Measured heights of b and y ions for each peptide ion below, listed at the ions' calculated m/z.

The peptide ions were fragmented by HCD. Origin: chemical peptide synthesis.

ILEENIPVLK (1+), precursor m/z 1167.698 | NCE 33
147.113|30(y1)  227.175|100(b2)
260.197|230(y2)  356.218|70(b3)
359.265|30(y3)  456.318|1000(y4)
485.261|80(b4)  569.402|60(y5)
599.304|300(b5)  683.445|40(y6)
712.388|170(b6)  809.440|30(b7)
812.488|30(y7)  908.509|20(b8)
941.530|20(y8)

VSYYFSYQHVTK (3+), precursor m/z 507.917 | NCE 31
147.113|130(y1)  187.108|290(b2)
248.160|210(y2)  347.229|100(y3)
350.171|10(b3)  388.208|40(y6^2)
431.725|120(y7^2)  484.288|280(y4)
505.259|300(y8^2)  586.790|270(y9^2)
612.346|170(y5)  668.322|80(y10^2)
711.838|90(y11^2)  775.410|320(y6)
862.442|1000(y7)  1009.510|870(y8)
1172.573|290(y9)  1175.516|10(b9)

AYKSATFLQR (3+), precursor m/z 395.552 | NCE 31
175.119|430(y1)  208.634|60(y3^2)
235.108|40(b2)  282.169|30(y4^2)
303.178|690(y2)  363.203|40(b3)
416.262|1000(y3)  450.235|60(b4)
475.775|60(y8^2)  521.272|70(b5)
563.330|440(y4)  622.320|120(b6)
664.378|60(y5)  735.415|50(y6)
769.388|40(b7)  822.447|180(y7)

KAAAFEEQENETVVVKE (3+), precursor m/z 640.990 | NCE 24
148.060|480(y1)  271.176|70(b3)
276.155|1000(y2)  309.666|50(b6^2)
342.214|200(b4)  374.187|110(b7^2)
375.224|390(y3)  438.217|60(b8^2)
459.251|70(y8^2)  474.292|640(y4)
489.282|300(b5)  502.738|160(b9^2)
523.772|70(y9^2)  559.759|90(b10^2)
573.361|340(y5)  587.801|70(y10^2)
618.325|340(b6)  624.281|320(b11^2)
674.408|510(y6)  674.804|230(b12^2)
716.844|40(y12^2)  724.339|170(b13^2)
747.367|350(b7)  773.873|180(b14^2)
803.451|210(y7)  823.407|110(b15^2)
875.426|240(b8)  896.934|70(y16^2)
917.494|340(y8)  1004.468|200(b9)
1046.536|240(y9)  1118.511|50(b10)
1247.554|50(b11)

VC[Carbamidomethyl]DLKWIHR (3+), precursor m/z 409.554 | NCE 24
175.119|60(y1)  260.106|60(b2)
306.174|30(y4^2)  312.178|100(y2)
370.222|50(y5^2)  375.133|70(b3)
425.262|110(y3)  426.764|150(y6^2)
484.277|290(y7^2)  488.217|10(b4)
564.293|1000(y8^2)  611.341|210(y4)
739.436|50(y5)  802.392|10(b6)
852.520|20(y6)

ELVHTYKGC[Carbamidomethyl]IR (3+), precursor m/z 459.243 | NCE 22
175.119|30(y1)  224.620|10(y3^2)
243.134|200(b2)  253.131|70(y4^2)
288.203|30(y2)  317.179|70(y5^2)
342.202|20(b3)  398.710|80(y6^2)
448.234|70(y3)  449.234|460(y7^2)
479.261|20(b4)  505.255|320(y4)
517.764|650(y8^2)  567.298|1000(y9^2)
580.309|20(b5)  623.840|130(y10^2)
633.350|70(y5)  743.372|10(b6)
796.413|30(y6)  897.461|40(y7)